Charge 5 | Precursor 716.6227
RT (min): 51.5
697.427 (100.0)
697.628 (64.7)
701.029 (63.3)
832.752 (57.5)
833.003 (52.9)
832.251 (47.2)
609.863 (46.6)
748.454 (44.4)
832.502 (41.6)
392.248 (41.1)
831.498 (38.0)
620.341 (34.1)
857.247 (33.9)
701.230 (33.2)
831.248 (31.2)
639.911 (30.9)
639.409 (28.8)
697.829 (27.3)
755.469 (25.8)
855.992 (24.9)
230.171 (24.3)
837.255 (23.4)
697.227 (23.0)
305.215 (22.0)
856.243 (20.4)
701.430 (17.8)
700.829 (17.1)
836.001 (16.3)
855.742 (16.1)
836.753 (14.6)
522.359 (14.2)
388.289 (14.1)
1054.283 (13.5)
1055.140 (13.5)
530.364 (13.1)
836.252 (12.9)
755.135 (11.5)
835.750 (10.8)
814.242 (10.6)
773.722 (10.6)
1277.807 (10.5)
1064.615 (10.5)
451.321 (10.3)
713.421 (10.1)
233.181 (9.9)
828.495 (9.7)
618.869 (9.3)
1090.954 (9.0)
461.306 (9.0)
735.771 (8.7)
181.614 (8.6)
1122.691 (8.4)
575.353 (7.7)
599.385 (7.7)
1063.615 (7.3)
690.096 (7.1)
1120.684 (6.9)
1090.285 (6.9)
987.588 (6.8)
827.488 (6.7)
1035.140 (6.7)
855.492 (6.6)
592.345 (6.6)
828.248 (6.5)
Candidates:
* (+304.21)-SPMPK(+304.21)S(+79.97)PVEEVK(+304.21)PK(+304.21)PEAK(+304.21) (90%)
Mods: a TMTpro tag on the N-terminus, a TMTpro tag on K5, phosphorylation on S6, a TMTpro tag on K12, a TMTpro tag on K14 and a TMTpro tag on K18
Theoretical neutral mass: 3578.0626 Da
Matched intensity: 25%
Measured neutral mass: 3578.077 Da
Residues the ladder does not order: P2-M3, P4-K5, P7-K12, P13-K14, P15-E16
Identified fragments:
305.22 tag ion
392.25 b1
451.32 y1
461.31 a2
522.36 y2
575.35 b5^2
592.35 a3
609.86 b6-H3PO4^2
620.34 b3
639.41 y6^2
639.91 y6^2 iso1
748.45 y4
755.14 y12^3
755.47 y12^3 iso1
1277.81 y6

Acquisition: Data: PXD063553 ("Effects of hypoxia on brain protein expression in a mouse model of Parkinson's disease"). Sample origin: Mus musculus. Sample details: strain: C57BL/6J; material: substantia nigra; extract: phosphopeptide enrichment (Fe-NTA); method: TMTpro multiplex, Orbitrap LC-MS/MS; mixed conditions: alpha-synuclein monomer or preformed fibril injection, normoxia (21% oxygen) or hypoxia (11% oxygen). Cleaved with trypsin. The peptide ions were fragmented by HCD.